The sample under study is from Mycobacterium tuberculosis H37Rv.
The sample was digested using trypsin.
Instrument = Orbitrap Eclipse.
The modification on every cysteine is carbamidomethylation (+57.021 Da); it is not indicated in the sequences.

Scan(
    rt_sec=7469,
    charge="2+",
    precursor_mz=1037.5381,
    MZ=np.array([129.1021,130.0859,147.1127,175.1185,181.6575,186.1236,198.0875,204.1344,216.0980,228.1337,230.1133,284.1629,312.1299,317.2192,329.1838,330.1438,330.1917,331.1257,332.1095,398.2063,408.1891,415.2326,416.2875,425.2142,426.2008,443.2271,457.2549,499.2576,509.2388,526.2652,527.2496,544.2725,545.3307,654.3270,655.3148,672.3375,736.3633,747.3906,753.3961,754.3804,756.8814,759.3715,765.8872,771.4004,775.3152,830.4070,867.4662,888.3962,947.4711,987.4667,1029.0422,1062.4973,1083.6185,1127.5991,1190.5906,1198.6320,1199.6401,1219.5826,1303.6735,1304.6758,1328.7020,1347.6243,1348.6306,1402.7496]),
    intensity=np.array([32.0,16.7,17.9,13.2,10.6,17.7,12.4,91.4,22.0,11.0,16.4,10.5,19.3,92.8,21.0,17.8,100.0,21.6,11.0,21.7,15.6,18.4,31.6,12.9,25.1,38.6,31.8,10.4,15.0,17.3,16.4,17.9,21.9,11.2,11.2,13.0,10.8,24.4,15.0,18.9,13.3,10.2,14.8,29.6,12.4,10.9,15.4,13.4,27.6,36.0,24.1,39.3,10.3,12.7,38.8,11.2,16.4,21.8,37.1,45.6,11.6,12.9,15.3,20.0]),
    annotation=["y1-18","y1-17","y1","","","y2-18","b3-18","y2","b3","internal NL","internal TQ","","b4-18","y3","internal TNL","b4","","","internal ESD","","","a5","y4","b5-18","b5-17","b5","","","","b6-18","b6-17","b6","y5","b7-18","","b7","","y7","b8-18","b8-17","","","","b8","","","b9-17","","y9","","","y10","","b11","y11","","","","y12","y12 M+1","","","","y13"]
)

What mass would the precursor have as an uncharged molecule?
By the relation M = (m/z − 1.00728) × 2, M is 2073.062 Da.

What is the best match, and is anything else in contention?
GGTNLTQVLKDAESDEVLGK (99%)

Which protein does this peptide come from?
Integration host factor (mihF, P71658), residues 35 to 54.

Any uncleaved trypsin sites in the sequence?
1 altogether: after K10.